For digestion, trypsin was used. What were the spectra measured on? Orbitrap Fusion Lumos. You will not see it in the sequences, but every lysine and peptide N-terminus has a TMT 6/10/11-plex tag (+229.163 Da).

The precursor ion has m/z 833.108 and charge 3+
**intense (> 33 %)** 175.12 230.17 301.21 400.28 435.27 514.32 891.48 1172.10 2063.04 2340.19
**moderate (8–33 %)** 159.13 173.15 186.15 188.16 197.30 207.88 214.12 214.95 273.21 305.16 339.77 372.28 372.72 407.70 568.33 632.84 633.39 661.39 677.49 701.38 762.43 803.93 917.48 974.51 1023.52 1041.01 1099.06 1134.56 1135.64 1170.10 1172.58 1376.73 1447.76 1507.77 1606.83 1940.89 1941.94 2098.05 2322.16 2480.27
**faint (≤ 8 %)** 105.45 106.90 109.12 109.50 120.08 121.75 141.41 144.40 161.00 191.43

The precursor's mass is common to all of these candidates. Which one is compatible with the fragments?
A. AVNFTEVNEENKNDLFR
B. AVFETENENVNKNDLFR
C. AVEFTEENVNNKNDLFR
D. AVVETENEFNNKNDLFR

A fits best. A count of matched b and y ions gives 18 for A, 11 for B, 11 for C and 11 for D.

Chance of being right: 99%
Identified fragments:
* 120.08 = Imm-F
* 175.12 = y1
* 214.12 = VN internal
* 230.17 = intact tag
* 273.21 = a1
* 301.21 = b1
* 305.16 = y2-NH3
* 372.28 = a2
* 400.28 = b2
* 435.27 = y3
* 514.32 = b3
* 568.33 = y7^2
* 632.84 = y8^2
* 633.39 = a4
* 661.39 = b4
* 701.38 = NKND internal
* 762.43 = b5
* 803.93 = y11^2
* 891.48 = b6
* 974.51 = b13^2
* 1023.52 = b14-NH3^2
* 1041.01 = y15-NH3^2
* 1099.06 = y16^2
* 1135.64 = y7
* 1507.77 = y10
* 1606.83 = y11
* 2063.04 = b14
* 2098.05 = y15